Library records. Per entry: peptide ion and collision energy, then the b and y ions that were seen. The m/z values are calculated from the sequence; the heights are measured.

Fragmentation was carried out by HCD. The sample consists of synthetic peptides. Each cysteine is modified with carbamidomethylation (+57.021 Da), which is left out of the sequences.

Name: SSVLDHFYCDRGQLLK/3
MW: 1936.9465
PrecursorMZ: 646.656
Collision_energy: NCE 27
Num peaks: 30
147.113 29 y1
175.071 16 b2
187.144 2 y3++
260.197 9 y2
274.140 18 b3
357.735 7 y6++
373.281 3 y3
387.224 4 b4
495.263 3 y8++
502.251 4 b5
558.361 2 y5
576.795 11 y9++
639.310 6 b6
650.329 28 y10++
690.804 2 b11++
714.462 4 y6
718.859 70 y11++
776.372 88 y12++
783.344 40 b13++
786.378 5 b7
832.914 100 y13++
839.886 61 b14++
882.448 39 y14++
896.428 41 b15++
925.965 6 y15++
949.441 2 b8
989.520 3 y8
1152.583 6 y9
1224.499 2 b10
1299.651 3 y10

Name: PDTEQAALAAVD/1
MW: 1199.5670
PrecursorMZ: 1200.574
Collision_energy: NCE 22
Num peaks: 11
314.135 1 b3
443.177 4 b4
571.236 12 b5
630.346 2 y7
642.273 21 b6
713.310 38 b7
758.404 3 y8
826.394 61 b8
897.431 82 b9
968.468 100 b10
1067.537 93 b11

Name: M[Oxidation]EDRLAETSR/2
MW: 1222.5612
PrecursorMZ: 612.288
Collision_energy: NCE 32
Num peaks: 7
175.119 33 y1
363.199 33 y3
416.735 67 y7++
474.249 100 y8++
563.278 22 y5
676.362 22 y6
861.377 22 b7

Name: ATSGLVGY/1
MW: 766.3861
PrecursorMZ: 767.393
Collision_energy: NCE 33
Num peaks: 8
173.092 23 b2
182.081 20 y1
239.103 31 y2
317.146 58 b4
338.171 21 y3
430.230 100 b5
529.298 18 b6
586.320 5 b7

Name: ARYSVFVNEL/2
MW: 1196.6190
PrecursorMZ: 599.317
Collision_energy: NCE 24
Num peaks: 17
132.102 13 y1
228.146 4 b2
261.145 11 y2
362.692 7 b6++
375.187 32 y3
391.209 2 b3
412.227 15 b7++
469.248 22 b8++
474.256 8 y4
478.241 5 b4
533.769 56 b9++
577.309 50 b5
621.324 8 y5
724.378 73 b6
823.446 100 b7
937.489 54 b8
1066.532 23 b9

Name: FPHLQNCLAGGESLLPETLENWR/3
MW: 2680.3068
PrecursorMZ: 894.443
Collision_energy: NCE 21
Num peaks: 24
361.198 1 y2
475.241 2 y3
522.759 41 y8++
579.301 10 y9++
604.284 4 y4
662.809 5 b12++
706.325 11 b13++
717.368 4 y5
737.373 3 b6
762.867 26 b14++
818.416 3 y6
819.409 44 b15++
947.458 2 y7
982.980 1 b18++
1010.488 2 b8
1039.522 1 b19++
1044.511 100 y8
1081.525 3 b9
1157.595 13 y9
1270.679 2 y10
1324.610 1 b12
1357.711 2 y11
1524.726 3 b14
1637.810 9 b15

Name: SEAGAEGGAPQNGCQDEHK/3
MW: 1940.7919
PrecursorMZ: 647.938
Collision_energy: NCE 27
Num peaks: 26
147.113 3 y1
217.082 89 b2
284.172 6 y2
288.119 23 b3
345.140 8 b4
413.214 5 y3
416.178 8 b5
437.180 4 y7++
528.241 3 y4
545.220 4 b6
606.757 100 y10++
642.275 22 y11++
656.300 2 y5
670.786 21 y12++
699.297 89 y13++
730.300 3 b9
763.818 64 y14++
799.337 26 y15++
816.331 5 y6
827.847 77 y16++
863.366 96 y17++
873.352 14 y7
987.395 17 y8
1115.453 3 y9
1212.506 48 y10
1283.543 3 y11

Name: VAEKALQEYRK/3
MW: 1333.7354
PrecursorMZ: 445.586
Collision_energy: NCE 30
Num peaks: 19
147.113 2 y1
171.113 14 b2
233.642 2 y3++
303.214 2 y2
362.193 1 y5++
418.735 2 y6++
454.253 7 y7++
466.277 12 y3
499.287 1 b5
518.301 27 y8++
582.822 40 y9++
594.822 1 b10++
595.320 15 y4
612.372 2 b6
618.341 100 y10++
723.378 14 y5
836.462 11 y6
907.500 21 y7
1035.595 2 y8

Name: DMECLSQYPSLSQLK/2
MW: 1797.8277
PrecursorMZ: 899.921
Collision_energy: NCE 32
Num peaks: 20
147.113 6 y1
247.075 24 b2
260.197 7 y2
376.117 21 b3
388.255 5 y3
475.287 26 y4
536.148 14 b4
588.372 6 y5
649.232 7 b5
675.404 8 y6
736.264 4 b6
772.456 100 y7
864.323 1 b7
935.520 47 y8
1027.386 4 b8
1063.578 8 y9
1150.610 53 y10
1263.694 16 y11
1423.725 6 y12
1552.768 1 y13

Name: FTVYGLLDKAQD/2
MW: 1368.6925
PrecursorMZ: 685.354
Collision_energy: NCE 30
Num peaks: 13
134.045 13 y1
249.123 79 b2
262.103 14 y2
348.192 21 b3
461.235 24 y4
511.761 8 y9++
576.262 46 y5
689.346 55 y6
802.430 18 y7
859.452 100 y8
1022.515 80 y9
1108.604 17 b10
1121.584 30 y10